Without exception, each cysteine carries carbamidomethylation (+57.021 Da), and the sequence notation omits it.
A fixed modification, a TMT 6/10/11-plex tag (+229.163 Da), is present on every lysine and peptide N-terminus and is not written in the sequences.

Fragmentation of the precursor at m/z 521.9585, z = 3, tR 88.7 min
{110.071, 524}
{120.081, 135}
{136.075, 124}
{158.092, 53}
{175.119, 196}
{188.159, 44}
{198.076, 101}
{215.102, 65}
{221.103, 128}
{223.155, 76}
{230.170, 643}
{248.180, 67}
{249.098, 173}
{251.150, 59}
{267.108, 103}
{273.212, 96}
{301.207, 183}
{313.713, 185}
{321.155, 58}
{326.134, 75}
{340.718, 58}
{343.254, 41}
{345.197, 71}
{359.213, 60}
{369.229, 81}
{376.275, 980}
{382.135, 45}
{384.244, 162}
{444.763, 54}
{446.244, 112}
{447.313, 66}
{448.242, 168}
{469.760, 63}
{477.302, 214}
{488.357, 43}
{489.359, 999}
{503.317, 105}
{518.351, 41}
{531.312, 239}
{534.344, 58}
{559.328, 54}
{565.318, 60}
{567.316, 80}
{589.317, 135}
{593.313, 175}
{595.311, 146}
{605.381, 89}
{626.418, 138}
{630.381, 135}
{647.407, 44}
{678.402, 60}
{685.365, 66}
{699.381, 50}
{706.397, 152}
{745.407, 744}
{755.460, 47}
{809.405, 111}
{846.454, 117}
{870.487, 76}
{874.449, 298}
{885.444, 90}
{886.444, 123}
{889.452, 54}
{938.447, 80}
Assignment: AM(+15.99)FVDEHLK
Confidence: near certain
Molecular formula: C65[13C]8H116N14[15N]2O19S | Monoisotopic mass: 1562.8532 Da | Mass error: +0.3 ppm | Bond coverage: 8 of 8 | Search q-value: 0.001
Annotation: y1 (376.275) | y2 (489.359) | y3 (626.418) | y3 2+ (313.713) | y4 (755.460) | y5 (870.487) | b1 (301.207) | b2 (448.242) | b3 (595.311) | b5 (809.405) | b6 (938.447) | y4-H2O 2+ (369.229) | b2-CH4SO (384.244) | b3-CH4SO (531.312) | b4-CH4SO (630.381) | b5-CH4SO (745.407) | b6-CH4SO (874.449) | a1 (273.212) | a3 (567.316) | internal-VD (215.102) | internal-HL-CO (223.155) | internal-EH-H2O (249.098) | internal-HL (251.150) | internal-EH (267.108) | internal-DEH (382.135) | imm. H (110.071) | imm. F (120.081) | whole tag (230.170)

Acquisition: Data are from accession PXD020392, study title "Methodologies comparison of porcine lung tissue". Sample species: Sus scrofa domesticus. The sample: material: lung tissue; tmt mix: control and hydrogen sulfide inhalation lung samples; fraction: fraction 4. Digestion protease: trypsin. Measured on Orbitrap Fusion Lumos (HCD).